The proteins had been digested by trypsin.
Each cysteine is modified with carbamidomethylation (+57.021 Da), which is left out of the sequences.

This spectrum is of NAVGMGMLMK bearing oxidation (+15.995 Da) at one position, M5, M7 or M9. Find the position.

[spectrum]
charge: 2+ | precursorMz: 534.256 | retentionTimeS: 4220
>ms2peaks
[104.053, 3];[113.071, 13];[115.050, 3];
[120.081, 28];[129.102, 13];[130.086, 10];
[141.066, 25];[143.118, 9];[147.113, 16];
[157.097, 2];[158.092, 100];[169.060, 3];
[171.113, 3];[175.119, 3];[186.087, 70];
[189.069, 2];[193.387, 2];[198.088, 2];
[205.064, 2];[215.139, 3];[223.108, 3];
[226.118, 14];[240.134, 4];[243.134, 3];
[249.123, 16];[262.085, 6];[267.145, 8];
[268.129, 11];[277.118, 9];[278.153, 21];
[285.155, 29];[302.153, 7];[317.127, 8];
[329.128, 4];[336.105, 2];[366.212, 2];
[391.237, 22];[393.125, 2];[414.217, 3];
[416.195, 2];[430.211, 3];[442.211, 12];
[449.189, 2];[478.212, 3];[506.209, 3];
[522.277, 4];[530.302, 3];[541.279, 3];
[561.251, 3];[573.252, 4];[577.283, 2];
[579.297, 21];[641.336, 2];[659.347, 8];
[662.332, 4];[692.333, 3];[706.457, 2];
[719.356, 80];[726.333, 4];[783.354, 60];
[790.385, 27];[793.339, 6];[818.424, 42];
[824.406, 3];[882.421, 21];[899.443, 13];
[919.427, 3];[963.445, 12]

It sits on M5: NAVGM(+15.99)GMLMK. Evidence: y4 at 522.277 and y5 at 579.297. Fits M5. Does not fit M7. M5 accounts for y2 at 278.153, y3 at 391.237 and y5 at 579.297, which M9 cannot do.

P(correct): 99%
What each peak is: 104.053 (imm M), 129.102 (y1-H2O), 130.086 (y1-NH3), 143.118 (internal AV-CO), 147.113 (y1), 157.097 (internal VG), 158.092 (a2), 169.060 (b2-NH3), 171.113 (internal AV), 186.087 (b2), 189.069 (internal GM), 205.064 (internal GM(+15.99)), 262.085 (internal GM(+15.99)G), 267.145 (b3-H2O), 268.129 (b3-NH3), 278.153 (y2), 285.155 (b3), 302.153 (internal GML), 336.105 (internal M(+15.99)GM), 391.237 (y3), 393.125 (internal GM(+15.99)GM), 449.189 (internal M(+15.99)GML), 522.277 (y4), 579.297 (y5), 662.332 (y6-CH4SO), 719.356 (y7-CH4SO), 726.333 (y6), 783.354 (y7), 818.424 (y8-CH4SO), 882.421 (y8)